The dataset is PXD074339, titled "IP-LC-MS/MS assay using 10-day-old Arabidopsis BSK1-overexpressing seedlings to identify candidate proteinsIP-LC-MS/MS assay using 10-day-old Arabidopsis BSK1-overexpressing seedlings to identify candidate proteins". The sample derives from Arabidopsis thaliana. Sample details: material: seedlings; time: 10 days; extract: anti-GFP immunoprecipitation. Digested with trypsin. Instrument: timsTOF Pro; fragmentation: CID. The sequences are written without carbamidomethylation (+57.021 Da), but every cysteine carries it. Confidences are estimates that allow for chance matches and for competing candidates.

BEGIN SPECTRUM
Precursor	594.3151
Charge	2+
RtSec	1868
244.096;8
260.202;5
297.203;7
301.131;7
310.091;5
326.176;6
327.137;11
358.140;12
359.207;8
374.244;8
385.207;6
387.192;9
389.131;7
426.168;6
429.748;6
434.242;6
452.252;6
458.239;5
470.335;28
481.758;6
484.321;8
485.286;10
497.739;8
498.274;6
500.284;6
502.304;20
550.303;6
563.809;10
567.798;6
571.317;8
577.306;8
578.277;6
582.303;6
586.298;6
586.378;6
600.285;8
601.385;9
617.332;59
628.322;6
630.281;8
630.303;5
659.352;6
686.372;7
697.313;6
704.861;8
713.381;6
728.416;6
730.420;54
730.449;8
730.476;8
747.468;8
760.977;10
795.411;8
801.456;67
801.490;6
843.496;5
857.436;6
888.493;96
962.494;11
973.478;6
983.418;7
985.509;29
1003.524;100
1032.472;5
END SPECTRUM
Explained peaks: 244.096 DQ internal | 260.202 y2 | 358.140 DQN internal | 374.244 y3 | 387.192 b4 | 485.286 y4-NH3 | 502.304 y4 | 571.317 b6 | 617.332 y5 | 730.420 y6 | 801.456 y7 | 888.493 y8 | 985.509 y9-H2O | 1003.524 y9
Top candidate: ALDSALDQNLK (prob. 99%)
Calculated mass: 1186.6194 Da; Mass error: -3.1 ppm; Bonds covered: 8 of 10; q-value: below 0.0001; Order not shown by the fragments: A1-L2, L10-K11